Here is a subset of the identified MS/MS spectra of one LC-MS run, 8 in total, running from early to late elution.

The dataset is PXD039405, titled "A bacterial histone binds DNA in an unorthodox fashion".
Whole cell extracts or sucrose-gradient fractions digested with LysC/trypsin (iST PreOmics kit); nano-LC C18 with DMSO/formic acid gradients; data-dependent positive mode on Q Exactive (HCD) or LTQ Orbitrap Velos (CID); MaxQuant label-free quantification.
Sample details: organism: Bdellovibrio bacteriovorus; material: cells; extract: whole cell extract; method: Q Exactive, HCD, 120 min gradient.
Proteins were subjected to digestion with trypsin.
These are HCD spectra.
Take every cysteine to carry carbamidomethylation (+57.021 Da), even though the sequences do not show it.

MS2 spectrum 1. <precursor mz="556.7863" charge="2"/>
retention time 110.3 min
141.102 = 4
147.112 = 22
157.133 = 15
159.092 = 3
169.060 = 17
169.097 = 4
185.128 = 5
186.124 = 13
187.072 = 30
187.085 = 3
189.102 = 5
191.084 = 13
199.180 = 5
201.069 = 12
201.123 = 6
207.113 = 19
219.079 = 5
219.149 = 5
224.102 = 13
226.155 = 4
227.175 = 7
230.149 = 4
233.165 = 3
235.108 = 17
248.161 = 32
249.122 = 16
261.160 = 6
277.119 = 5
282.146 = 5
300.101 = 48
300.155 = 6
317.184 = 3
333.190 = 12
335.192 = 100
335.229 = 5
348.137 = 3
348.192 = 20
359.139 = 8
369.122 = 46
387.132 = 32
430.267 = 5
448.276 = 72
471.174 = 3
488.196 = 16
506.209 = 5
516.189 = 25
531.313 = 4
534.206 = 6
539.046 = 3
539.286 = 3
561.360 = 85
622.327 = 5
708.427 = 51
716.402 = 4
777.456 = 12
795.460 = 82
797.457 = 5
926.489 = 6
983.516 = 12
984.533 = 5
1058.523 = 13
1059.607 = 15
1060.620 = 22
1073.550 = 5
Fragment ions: 147.112 [y1 +K], 248.161 [y2 +T], 335.192 [y3 +S], 448.276 [y4 +L], 561.360 [y5 +L], 708.427 [y6 +F], 795.460 [y7 +S], 926.489 [y8 +M], 983.516 [y9 +G], 187.072 [b2 +EG], 230.149 [y2-H2O], 317.184 [y3-H2O], 430.267 [y4-H2O], 777.456 [y7-H2O], 169.060 [b2-H2O], 300.101 [b3-H2O], 387.132 [b4-H2O], 534.206 [b5-H2O], 191.084 [int MS-CO], 199.180 [int LL-CO], 201.069 [int MS-H2O], 201.123 [int LS], 207.113 [int SF-CO], 219.079 [int MS], 227.175 [int LL], 233.165 [int FL-CO], 235.108 [int SF], 261.160 [int FL], 348.192 [int SFL]
Best hit: EGMSFLLSTK [99%]
Elemental formula: C49H81N11O16S
Precursor mass error: -0.3 ppm
Cleavages seen: 9 of 9

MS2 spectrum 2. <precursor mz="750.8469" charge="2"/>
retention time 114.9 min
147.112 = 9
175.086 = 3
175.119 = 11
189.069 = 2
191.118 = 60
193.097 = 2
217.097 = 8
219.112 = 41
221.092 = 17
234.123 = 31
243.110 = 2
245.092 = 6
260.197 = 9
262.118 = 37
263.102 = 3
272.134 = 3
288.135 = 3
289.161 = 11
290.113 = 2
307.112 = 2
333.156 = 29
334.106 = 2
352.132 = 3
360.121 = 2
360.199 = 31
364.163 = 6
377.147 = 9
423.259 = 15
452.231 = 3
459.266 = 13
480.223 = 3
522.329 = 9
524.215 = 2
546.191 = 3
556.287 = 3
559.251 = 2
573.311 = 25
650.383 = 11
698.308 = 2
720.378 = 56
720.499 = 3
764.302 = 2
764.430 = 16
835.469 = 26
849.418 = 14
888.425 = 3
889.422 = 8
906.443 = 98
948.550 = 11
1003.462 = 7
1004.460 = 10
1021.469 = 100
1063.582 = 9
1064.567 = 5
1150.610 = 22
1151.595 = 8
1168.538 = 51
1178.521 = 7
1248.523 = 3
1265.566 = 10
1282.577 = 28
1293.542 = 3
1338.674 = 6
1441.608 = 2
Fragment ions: 175.119 [y1 +R], 289.161 [y2 +N], 360.199 [y3 +A], 459.266 [y4 +V], 573.311 [y5 +N], 720.378 [y6 +F], 849.418 [y7 +E], 906.443 [y8 +G], 1021.469 [y9 +D], 1168.538 [y10 +F], 1282.577 [y11 +N], 219.112 [b2 +AF], 333.156 [b3 +N], 480.223 [b4 +F], 272.134 [y2-NH3], 556.287 [y5-NH3], 888.425 [y8-H2O], 889.422 [y8-NH3], 1003.462 [y9-H2O], 191.118 [a2], 452.231 [a4], 234.123 [int FN-CO], 262.118 [int FN], 263.102 [int FD], 377.147 [int NFD], 524.215 [int FNFD]
Best hit: AFNFDGEFNVANR [99%]
Elemental formula: C67H93N19O21
Precursor mass error: -0.1 ppm
Cleavages seen: 11 of 12
Likely also present: YGMSDLANGAVYIK (2+, m/z 751.37): 147.112 [y1], 221.092 [b2], 260.197 [y2], 352.132 [b3], 423.259 [y3], 522.329 [y4], 650.383 [y6], 764.430 [y7], 835.469 [y8], 948.550 [y9], 1063.582 [y10], 1150.610 [y11], 1338.674 [y13]

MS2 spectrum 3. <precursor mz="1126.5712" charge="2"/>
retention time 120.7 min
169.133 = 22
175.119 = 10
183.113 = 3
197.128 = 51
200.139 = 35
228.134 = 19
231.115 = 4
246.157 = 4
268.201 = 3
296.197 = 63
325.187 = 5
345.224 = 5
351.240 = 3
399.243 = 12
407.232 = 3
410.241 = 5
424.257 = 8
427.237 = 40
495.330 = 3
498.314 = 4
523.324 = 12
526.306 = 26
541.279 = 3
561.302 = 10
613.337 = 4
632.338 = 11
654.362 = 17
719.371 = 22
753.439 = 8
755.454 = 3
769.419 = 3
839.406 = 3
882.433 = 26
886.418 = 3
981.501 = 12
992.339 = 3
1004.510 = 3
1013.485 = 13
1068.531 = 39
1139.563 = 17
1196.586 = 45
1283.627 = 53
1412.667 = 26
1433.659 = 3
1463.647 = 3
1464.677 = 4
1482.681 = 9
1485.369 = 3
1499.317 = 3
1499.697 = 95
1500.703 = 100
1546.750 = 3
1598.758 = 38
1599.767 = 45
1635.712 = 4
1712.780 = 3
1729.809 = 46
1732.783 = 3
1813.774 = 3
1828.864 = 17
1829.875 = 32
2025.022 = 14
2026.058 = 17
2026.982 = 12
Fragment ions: 175.119 [y1 +R], 246.157 [y2 +A], 345.224 [y3 +V], 561.302 [y5 +SE], 632.338 [y6 +A], 719.371 [y7 +S], 882.433 [y8 +Y], 981.501 [y9 +V], 1068.531 [y10 +S], 1139.563 [y11 +A], 1196.586 [y12 +G], 1283.627 [y13 +S], 1412.667 [y14 +E], 1499.697 [y15 +S], 1598.758 [y16 +V], 1729.809 [y17 +M], 1828.864 [y18 +V], 2025.022 [y20 +PV], 228.134 [b2 +NI], 325.187 [b3 +P], 424.257 [b4 +V], 523.324 [b5 +V], 654.362 [b6 +M], 753.439 [b7 +V], 1482.681 [y15-NH3], 1712.780 [y17-NH3], 407.232 [b4-NH3], 200.139 [a2], 495.330 [a5], 169.133 [int PV-CO], 197.128 [int PV], 231.115 [int VM], 296.197 [int PVV], 427.237 [int PVVM], 526.306 [int PVVMV], 613.337 [int PVVMVS], 1500.703 [y15 iso1], 1599.767 [y16 iso1], 1829.875 [y18 iso1]
Best hit: NIPVVMVSESGASVYSASEVAR [90%]
Elemental formula: C96H158N26O34S
Precursor mass error: +5.5 ppm
Cleavages seen: 19 of 21
Species: Bdellovibrio bacteriovorus

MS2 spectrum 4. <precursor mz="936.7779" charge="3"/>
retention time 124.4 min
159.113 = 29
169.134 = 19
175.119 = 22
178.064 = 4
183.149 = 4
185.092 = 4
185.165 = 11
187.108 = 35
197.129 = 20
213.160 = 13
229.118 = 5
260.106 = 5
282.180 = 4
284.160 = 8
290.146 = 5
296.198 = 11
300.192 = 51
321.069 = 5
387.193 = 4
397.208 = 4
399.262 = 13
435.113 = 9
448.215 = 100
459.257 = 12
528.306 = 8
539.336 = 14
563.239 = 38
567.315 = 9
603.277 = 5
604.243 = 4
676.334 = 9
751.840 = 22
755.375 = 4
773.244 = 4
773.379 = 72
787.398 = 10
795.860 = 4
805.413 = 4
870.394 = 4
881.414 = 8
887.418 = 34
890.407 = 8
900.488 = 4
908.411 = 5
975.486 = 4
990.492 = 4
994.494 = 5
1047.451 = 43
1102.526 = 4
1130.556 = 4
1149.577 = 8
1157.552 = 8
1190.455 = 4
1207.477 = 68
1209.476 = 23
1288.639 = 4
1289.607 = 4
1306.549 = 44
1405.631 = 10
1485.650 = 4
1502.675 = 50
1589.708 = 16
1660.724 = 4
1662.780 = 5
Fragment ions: 175.119 [y1 +R], 290.146 [y2 +D], 448.215 [y4 +GT], 563.239 [y5 +D], 676.334 [y6 +I], 773.379 [y7 +P], 387.193 [y7^2], 887.418 [y8 +N], 1047.451 [y9 +C], 1207.477 [y10 +C], 604.243 [y10^2], 1306.549 [y11 +V], 1405.631 [y12 +V], 1502.675 [y13 +P], 751.840 [y13^2], 1589.708 [y14 +S], 1660.724 [y15 +A], 187.108 [b2 +SV], 300.192 [b3 +I], 399.262 [b4 +V], 528.306 [b5 +E], 805.413 [b8 +GYG], 755.375 [y7-H2O], 870.394 [y8-NH3], 1190.455 [y10-NH3], 1485.650 [y13-NH3], 282.180 [b3-H2O], 567.315 [b6-H2O], 787.398 [b8-H2O], 900.488 [b9-H2O], 1288.639 [b13-H2O], 159.113 [a2], 169.134 [int PV-CO], 185.092 [int SP], 185.165 [int VI-CO], 197.129 [int PV], 213.160 [int VI], 229.118 [int VE], 260.106 [int VC], 284.160 [int SPV], 296.198 [int PVV], 321.069 [int CC], 435.113 [int CCN]
Best hit: SVIVEGYGLTEASPVVCCNPIDGTDR [99%]
Elemental formula: C118H190N32O43S2
Precursor mass error: +0.5 ppm
Cleavages seen: 19 of 25
Species: Bdellovibrio bacteriovorus

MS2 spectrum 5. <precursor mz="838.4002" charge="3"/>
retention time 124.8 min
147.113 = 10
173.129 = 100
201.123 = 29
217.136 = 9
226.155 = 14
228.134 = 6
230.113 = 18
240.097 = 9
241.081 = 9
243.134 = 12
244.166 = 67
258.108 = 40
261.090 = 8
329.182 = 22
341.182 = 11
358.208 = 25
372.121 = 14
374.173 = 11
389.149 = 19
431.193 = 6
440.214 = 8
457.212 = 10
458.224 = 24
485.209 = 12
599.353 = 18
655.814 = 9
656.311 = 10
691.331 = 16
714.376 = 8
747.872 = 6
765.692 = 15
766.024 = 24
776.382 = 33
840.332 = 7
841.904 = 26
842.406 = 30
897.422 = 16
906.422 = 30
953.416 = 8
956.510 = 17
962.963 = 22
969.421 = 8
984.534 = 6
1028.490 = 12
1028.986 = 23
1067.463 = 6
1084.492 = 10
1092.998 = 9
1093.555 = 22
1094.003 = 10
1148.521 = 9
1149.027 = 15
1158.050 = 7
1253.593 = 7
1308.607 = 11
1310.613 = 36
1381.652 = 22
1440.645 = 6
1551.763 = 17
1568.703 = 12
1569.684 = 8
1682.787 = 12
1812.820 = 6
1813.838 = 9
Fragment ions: 147.113 [y1 +K], 244.166 [y2 +P], 358.208 [y3 +N], 599.353 [y5 +QI], 714.376 [y6 +D], 956.510 [y8 +IE], 1093.555 [y9 +H], 1253.593 [y10 +C], 1310.613 [y11 +G], 655.814 [y11^2], 1381.652 [y12 +A], 691.331 [y12^2], 747.872 [y13^2 +L], 1551.763 [y14 +G], 776.382 [y14^2], 1682.787 [y15 +M], 841.904 [y15^2], 906.422 [y16^2 +E], 962.963 [y17^2 +I], 1028.490 [y18^2 +M], 1092.998 [y19^2 +E], 201.123 [b2 +TV], 329.182 [b3 +Q], 458.224 [b4 +E], 226.155 [y2-H2O], 341.182 [y3-NH3], 897.422 [y16-H2O^2], 1084.492 [y19-NH3^2], 1148.521 [y20-NH3^2], 440.214 [b4-H2O], 173.129 [a2], 228.134 [int VQ], 230.113 [int QE-CO], 240.097 [int QE-H2O], 243.134 [int IE], 258.108 [int QE], 261.090 [int EM], 374.173 [int EMI], 389.149 [int QEM], 431.193 [int IEMG], 656.311 [y11^2 iso1], 842.406 [y15^2 iso1], 1028.986 [y18^2 iso1], 1149.027 [y20-NH3^2 iso1]
Best hit: TVQEMIEMGLAGCHIEDQINPK [99%]
Elemental formula: C105H173N29O36S3
Precursor mass error: +1.1 ppm
Cleavages seen: 18 of 21

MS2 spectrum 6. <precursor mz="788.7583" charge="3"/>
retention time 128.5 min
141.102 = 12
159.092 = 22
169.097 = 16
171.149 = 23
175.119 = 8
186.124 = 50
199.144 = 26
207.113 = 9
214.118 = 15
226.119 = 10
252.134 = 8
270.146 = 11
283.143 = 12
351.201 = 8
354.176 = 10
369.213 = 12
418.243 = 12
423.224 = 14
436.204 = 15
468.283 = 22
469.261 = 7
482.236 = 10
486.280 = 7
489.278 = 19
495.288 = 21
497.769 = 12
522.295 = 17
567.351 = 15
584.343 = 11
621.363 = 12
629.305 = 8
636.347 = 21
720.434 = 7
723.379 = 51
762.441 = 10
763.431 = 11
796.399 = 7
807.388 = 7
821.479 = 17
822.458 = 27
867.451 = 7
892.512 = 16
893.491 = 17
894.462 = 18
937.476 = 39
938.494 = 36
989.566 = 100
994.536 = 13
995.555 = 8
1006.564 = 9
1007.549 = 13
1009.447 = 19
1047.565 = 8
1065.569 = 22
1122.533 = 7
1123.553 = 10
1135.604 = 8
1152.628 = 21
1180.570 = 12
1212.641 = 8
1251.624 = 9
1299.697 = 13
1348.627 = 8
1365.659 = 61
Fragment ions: 423.224 [y3 +FEK], 522.295 [y4 +V], 621.363 [y5 +V], 720.434 [y6 +V], 821.479 [y7 +T], 892.512 [y8 +A], 989.566 [y9 +P], 495.288 [y9^2], 1152.628 [y10 +Y], 1299.697 [y11 +F], 199.144 [b2 +VV], 584.343 [b7], 994.536 [b12], 1065.569 [b13 +A], 1212.641 [b14 +F], 486.280 [y9-H2O^2], 1135.604 [y10-NH3], 1047.565 [b13-H2O], 171.149 [a2], 252.134 [int PAT-H2O], 270.146 [int PAT], 283.143 [int PQG], 354.176 [int APQG], 369.213 [int PATV], 468.283 [int PATVV], 482.236 [int PQGAGA], 567.351 [int PATVVV]
Best hit: VVLGGSAPQGAGAFYPATVVVFEK [99%]
Elemental formula: C111H170N26O31
Precursor mass error: +0.2 ppm
Cleavages seen: 12 of 23
Species: Bdellovibrio bacteriovorus

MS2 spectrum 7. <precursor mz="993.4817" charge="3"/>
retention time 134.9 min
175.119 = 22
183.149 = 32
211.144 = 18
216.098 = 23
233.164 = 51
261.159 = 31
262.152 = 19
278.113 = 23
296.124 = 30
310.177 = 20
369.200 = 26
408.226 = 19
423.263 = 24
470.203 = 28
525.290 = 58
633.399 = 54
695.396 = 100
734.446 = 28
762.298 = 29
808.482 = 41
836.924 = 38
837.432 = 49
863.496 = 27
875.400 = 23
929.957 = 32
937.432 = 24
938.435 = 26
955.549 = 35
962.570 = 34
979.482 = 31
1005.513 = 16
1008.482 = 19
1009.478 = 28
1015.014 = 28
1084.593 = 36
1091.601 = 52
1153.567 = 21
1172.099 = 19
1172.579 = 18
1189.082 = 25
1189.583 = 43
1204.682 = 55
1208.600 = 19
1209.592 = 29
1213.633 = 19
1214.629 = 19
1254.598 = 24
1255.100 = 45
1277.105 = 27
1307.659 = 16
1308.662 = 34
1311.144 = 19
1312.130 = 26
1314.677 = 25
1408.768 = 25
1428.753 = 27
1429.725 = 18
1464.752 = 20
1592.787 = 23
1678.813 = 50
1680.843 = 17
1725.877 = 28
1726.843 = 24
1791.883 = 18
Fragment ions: 175.119 [y1 +R], 369.200 [y3 +GH], 525.290 [y5 +GV], 695.396 [y7 +GI], 808.482 [y8 +L], 955.549 [y9 +F], 1084.593 [y10 +E], 1213.633 [y11 +E], 1314.677 [y12 +T], 1678.813 [y15 +SYN], 1277.105 [y22^2], 216.098 [b2 +QS], 296.124 [b3-NH3], 408.226 [b4-H2O], 470.203 [int PAWD], 1214.629 [y11 iso1]
Best hit: QSPLPAWDYEISYNTEEFLGIGVGHR [99%]
Elemental formula: C136H196N34O42
Precursor mass error: -0.5 ppm
Cleavages seen: 12 of 25
Species: Bdellovibrio bacteriovorus

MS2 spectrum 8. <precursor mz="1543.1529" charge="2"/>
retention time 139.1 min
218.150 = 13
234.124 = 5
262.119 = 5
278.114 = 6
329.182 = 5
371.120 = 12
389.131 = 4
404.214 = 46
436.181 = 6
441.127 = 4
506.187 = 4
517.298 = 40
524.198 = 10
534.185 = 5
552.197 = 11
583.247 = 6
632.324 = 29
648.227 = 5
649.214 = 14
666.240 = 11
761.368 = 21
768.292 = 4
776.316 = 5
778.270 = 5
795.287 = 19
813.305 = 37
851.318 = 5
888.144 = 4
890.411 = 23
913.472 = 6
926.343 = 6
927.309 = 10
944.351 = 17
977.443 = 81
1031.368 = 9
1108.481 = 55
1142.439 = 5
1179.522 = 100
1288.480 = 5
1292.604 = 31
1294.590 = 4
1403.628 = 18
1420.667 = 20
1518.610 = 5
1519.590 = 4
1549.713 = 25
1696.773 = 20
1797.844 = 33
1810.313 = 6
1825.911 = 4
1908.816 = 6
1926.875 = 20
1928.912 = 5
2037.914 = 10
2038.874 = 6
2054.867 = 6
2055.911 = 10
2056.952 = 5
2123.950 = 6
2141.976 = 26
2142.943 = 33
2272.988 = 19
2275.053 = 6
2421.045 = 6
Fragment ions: 218.150 [y2 +AK], 404.214 [y4 +GE], 517.298 [y5 +L], 632.324 [y6 +D], 761.368 [y7 +E], 890.411 [y8 +E], 977.443 [y9 +S], 1108.481 [y10 +M], 1179.522 [y11 +A], 1292.604 [y12 +I], 1420.667 [y13 +Q], 1549.713 [y14 +E], 1696.773 [y15 +F], 1926.875 [y17 +ET], 2141.976 [y19 +SQ], 2272.988 [y20 +M], 389.131 [b4], 552.197 [b5 +Y], 666.240 [b6 +N], 813.305 [b7 +F], 944.351 [b8 +M], 1031.368 [b9 +S], 1288.480 [b11 +QE], 329.182 [y3-H2O], 1403.628 [y13-NH3], 2037.914 [y18-NH3], 2123.950 [y19-H2O], 371.120 [b4-H2O], 534.185 [b5-H2O], 648.227 [b6-H2O], 649.214 [b6-NH3], 795.287 [b7-H2O], 926.343 [b8-H2O], 927.309 [b8-NH3], 524.198 [a5], 234.124 [int NF-CO], 262.119 [int NF], 278.114 [int YN], 436.181 [int TGYN]
Best hit: DDTGYNFMSQETFEQIAMSEEDLGEAK [99%]
Elemental formula: C130H193N31O52S2
Precursor mass error: +2.0 ppm
Cleavages seen: 21 of 26
Species: Bdellovibrio bacteriovorus